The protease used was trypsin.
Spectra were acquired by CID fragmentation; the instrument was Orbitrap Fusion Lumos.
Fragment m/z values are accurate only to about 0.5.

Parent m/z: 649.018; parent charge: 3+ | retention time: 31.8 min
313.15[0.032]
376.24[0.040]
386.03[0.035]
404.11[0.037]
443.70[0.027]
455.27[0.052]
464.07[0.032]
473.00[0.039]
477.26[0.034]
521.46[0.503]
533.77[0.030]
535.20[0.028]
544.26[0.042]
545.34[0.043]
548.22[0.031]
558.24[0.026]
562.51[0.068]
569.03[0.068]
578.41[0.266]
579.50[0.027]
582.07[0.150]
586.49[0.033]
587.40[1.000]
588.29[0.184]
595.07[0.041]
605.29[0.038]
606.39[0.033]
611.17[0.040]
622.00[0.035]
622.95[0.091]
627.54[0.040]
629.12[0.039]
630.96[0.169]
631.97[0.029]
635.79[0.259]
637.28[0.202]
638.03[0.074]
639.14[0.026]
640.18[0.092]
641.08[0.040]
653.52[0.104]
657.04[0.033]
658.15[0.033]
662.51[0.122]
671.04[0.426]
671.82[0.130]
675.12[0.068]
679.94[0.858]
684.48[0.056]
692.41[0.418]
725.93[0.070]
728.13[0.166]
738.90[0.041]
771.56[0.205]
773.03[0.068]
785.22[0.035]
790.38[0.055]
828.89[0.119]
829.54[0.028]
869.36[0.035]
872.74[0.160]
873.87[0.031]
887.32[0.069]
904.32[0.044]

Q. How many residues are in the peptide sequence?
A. The peptide is 14 residues long.

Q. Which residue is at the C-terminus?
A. K = lysine.

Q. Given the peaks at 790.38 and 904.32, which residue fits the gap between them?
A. The spacing of 113.94 matches asparagine (N), whose residue mass is 114.04.

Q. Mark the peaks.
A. 587.40 = y(3), 521.46 = y(5)(2+), 578.41 = y(6)(2+), 635.79 = y(7)(2+), 692.41 = y(8)(2+), 728.13 = y(9)(2+), 771.56 = y(10)(2+), 828.89 = y(11)(2+), 872.74 = y(12)(2+), 582.07 = y(12)(3+), 404.11 = b(4), 790.38 = b(8), 904.32 = b(9), 679.94 = b(11)(2+), 544.26 = b(6)-18, 671.04 = b(11)-18(2+), 588.29 = y(3) iso1

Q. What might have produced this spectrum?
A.
- NSSDSAIDNPK[+229.1629]PNK[+229.1629], 99%